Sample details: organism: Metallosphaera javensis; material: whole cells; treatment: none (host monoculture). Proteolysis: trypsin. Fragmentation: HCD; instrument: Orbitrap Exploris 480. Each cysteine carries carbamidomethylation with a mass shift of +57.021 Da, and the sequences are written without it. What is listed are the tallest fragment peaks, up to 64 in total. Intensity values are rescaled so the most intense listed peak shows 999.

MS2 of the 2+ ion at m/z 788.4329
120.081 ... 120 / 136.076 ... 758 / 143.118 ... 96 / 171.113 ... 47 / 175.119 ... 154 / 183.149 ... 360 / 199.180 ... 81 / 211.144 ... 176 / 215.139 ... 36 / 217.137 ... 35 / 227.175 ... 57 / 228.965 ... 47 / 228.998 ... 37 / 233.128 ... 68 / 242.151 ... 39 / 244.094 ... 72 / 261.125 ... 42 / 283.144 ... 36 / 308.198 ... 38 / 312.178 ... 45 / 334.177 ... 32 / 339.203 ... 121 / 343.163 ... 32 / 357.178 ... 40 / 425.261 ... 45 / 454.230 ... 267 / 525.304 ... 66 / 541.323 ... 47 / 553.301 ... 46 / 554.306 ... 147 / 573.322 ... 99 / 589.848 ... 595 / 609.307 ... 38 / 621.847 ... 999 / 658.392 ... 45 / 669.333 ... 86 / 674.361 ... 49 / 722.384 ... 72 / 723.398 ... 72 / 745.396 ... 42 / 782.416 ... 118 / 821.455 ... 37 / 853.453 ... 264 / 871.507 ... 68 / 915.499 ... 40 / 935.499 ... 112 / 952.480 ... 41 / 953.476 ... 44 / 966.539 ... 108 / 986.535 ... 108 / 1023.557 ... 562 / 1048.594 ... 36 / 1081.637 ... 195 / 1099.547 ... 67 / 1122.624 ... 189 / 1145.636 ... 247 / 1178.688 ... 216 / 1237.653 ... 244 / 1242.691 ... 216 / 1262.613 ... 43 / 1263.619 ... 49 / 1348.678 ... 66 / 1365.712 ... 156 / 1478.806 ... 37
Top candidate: GIYPPINVLM(ox)SLSR
Estimated confidence: 0.99
PTMs: oxidation on M10 | Chemical formula: C71H118N18O20S | Error: +1.4 ppm | Stretches of unproven order: G1-I2, P5-I6, M10-S13
Matched peaks: 175.119 (y1 +R), 609.307 (y5), 722.384 (y6 +L), 821.455 (y7 +V), 935.499 (y8 +N), 1145.636 (y10 +PI), 573.322 (y10++), 1242.691 (y11 +P), 621.847 (y11++), 171.113 (b2 +GI), 334.177 (b3 +Y), 658.392 (y6-CH4SO), 871.507 (y8-CH4SO), 1081.637 (y10-CH4SO), 541.323 (y10-CH4SO++), 1178.688 (y11-CH4SO), 589.848 (y11-CH4SO++), 143.118 (a2), 308.198 (internal PPI), 136.076 (Y immonium)